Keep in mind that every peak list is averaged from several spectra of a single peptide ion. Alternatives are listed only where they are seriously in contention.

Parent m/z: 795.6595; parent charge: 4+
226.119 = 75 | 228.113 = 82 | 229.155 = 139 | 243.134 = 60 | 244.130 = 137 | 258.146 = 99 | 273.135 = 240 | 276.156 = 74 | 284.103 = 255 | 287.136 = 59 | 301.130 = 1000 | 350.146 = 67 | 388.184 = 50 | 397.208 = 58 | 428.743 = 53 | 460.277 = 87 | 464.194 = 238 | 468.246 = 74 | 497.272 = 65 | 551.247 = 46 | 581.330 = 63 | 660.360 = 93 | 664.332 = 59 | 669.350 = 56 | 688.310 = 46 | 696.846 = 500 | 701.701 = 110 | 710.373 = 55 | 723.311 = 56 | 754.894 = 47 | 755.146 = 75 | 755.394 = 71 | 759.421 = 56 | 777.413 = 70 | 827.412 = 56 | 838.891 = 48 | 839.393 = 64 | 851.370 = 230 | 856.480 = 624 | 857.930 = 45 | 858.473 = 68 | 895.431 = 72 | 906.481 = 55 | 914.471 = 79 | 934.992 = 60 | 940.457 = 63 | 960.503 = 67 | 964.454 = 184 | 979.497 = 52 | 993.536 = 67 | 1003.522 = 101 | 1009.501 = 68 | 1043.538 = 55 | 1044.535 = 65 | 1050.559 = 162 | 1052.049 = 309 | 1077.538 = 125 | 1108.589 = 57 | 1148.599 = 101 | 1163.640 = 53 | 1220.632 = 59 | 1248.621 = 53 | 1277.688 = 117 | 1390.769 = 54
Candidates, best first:
1) YHYTSAQILPHDSYLINLGHPVAEALEK, secure
Theoretical neutral mass: 3178.6087 Da; Matched intensity: 70%; Bond coverage: 20 of 27; Order taken from the database: T4-A6, D12-Y14, A23-E24, A25-L26, E27-K28
Peaks accounted for: internal-LE 243.134 | y2-H2O 258.146 | a2 273.135 | y2 276.156 | internal-SAQ 287.136 | b2 301.130 | internal-PHD 350.146 | internal-TSAQ 388.184 | internal-PVAE 397.208 | y8^2 428.743 | y4 460.277 | b3 464.194 | internal-PVAEA 468.246 | y9^2 497.272 | internal-PVAEAL 581.330 | y6 660.360 | y18^3 669.350 | y19^3 701.701 | b6 723.311 | y27^4 754.894 | y27^4 M+1 755.146 | y27^4 M+2 755.394 | y7 759.421 | b14^2 838.891 | b14^2 M+1 839.393 | b7 851.370 | y8 856.480 | b15^2 895.431 | y17^2 934.992 | y26^3 960.503 | b8 964.454 | y9 993.536 | y18^2 1003.522 | y19-NH3^2 1043.538 | y10 1050.559 | y19^2 1052.049 | b9 1077.538 | y20^2 1108.589 | y11 1163.640 | y12 1277.688 | y13 1390.769

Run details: This one is from Escherichia coli. These are HCD spectra.